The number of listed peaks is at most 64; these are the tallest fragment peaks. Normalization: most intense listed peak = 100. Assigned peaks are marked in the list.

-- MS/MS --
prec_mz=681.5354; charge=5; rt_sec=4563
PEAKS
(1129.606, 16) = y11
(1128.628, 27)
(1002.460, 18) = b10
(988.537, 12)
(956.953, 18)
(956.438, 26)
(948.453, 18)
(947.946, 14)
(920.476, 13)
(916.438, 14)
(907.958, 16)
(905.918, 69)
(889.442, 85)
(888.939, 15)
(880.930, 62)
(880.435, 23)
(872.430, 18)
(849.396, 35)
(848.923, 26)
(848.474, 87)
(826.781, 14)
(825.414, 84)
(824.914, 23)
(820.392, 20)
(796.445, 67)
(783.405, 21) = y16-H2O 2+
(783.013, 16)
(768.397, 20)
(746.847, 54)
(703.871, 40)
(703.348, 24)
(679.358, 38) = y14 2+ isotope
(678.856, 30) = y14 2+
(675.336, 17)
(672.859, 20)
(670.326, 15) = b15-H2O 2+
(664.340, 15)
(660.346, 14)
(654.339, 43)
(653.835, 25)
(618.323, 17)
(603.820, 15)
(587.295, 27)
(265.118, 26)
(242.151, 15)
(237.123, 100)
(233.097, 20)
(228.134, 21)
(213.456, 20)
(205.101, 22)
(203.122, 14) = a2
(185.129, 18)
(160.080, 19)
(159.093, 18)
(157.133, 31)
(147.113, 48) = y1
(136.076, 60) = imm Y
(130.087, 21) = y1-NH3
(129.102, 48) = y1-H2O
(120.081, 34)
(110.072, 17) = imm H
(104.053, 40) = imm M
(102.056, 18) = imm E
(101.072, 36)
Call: MVGRVGDSPCIGAGGYADNNLGAVSTTGHGESILK (tentative)
Neutral mass: 3402.641 Da

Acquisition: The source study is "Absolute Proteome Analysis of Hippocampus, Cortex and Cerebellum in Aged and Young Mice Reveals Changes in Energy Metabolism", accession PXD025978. The sample derives from Mus musculus. Digested with trypsin. Instrument and fragmentation method: Q Exactive HF, HCD.